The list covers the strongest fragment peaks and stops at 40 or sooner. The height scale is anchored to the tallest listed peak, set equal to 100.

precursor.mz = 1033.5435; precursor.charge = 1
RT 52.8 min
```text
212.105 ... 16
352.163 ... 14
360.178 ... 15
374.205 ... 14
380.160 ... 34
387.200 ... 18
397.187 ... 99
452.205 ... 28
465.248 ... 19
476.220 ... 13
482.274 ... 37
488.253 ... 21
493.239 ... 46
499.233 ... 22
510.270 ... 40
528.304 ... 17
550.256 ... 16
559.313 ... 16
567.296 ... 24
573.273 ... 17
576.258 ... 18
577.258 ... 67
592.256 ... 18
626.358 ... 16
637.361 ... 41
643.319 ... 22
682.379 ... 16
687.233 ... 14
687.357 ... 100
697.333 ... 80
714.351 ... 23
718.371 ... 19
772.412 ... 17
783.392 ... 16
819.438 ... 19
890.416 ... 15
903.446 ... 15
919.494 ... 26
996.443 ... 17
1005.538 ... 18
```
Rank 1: NPANIGFSTL, probability 99%
Chemical formula: C46H72N12O15
Error: +11.8 ppm
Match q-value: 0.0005
Precursor neutral mass: 1032.536 Da
Ion assignments:
```text
212.105 ... 16 = b2
352.163 ... 14 = n/a
360.178 ... 15 = n/a
374.205 ... 14 = n/a
380.160 ... 34 = n/a
387.200 ... 18 = n/a
397.187 ... 99 = b4
452.205 ... 28 = n/a
465.248 ... 19 = n/a
476.220 ... 13 = n/a
482.274 ... 37 = a5
488.253 ... 21 = n/a
493.239 ... 46 = b5-NH3
499.233 ... 22 = n/a
510.270 ... 40 = b5
528.304 ... 17 = n/a
550.256 ... 16 = n/a
559.313 ... 16 = n/a
567.296 ... 24 = b6
573.273 ... 17 = n/a
576.258 ... 18 = n/a
577.258 ... 67 = n/a
592.256 ... 18 = n/a
626.358 ... 16 = n/a
637.361 ... 41 = y6
643.319 ... 22 = n/a
682.379 ... 16 = n/a
687.233 ... 14 = n/a
687.357 ... 100 = n/a
697.333 ... 80 = b7-NH3
714.351 ... 23 = n/a
718.371 ... 19 = n/a
772.412 ... 17 = n/a
783.392 ... 16 = b8-H2O
819.438 ... 19 = n/a
890.416 ... 15 = n/a
903.446 ... 15 = n/a
919.494 ... 26 = y9
996.443 ... 17 = n/a
1005.538 ... 18 = n/a
```

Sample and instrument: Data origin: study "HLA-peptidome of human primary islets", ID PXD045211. The sample originates from Homo sapiens. The sample: material: pancreatic islets; clinical group: non-diabetic donor; treatment: none (untreated); extract: HLA class I-bound peptides (W6/32 immunoprecipitation). No protease was added before measurement. The instrument was timsTOF SCP.